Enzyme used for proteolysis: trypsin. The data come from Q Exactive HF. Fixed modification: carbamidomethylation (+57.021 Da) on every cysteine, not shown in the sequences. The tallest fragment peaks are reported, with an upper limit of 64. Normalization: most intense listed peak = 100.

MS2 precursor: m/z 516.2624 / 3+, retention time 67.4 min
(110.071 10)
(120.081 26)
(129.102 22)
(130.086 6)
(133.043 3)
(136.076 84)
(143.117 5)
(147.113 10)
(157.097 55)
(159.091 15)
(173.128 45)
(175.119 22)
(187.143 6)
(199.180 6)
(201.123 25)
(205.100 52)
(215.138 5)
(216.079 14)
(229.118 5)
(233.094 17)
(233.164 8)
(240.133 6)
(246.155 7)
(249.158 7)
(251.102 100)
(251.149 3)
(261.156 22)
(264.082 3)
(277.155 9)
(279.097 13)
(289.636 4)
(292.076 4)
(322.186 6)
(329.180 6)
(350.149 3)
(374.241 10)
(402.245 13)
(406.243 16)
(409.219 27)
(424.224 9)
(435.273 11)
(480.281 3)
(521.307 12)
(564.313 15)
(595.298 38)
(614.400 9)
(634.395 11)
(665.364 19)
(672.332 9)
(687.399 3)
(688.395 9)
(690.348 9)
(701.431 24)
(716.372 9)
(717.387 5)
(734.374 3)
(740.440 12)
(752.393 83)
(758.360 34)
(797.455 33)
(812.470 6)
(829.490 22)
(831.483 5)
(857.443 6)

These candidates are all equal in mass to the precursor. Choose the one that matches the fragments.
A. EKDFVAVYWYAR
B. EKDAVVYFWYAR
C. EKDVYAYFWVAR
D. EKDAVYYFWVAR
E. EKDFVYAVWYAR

Answer: A
b and y ions matched to peaks: 6 for A, 4 for B, 2 for C, 2 for D and 4 for E.

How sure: firm, 99%
Peak labels:
| m/z | ion |
|---|---|
| 120.081 | F immonium |
| 136.076 | Y immonium |
| 159.091 | W immonium |
| 175.119 | y1+ |
| 240.133 | b2-H2O+ |
| 246.155 | y2+ |
| 289.636 | y4-NH3++ |
| 409.219 | y3+ |
| 595.298 | y4+ |
| 672.332 | b6-H2O+ |
| 690.348 | b6+ |
| 758.360 | y5+ |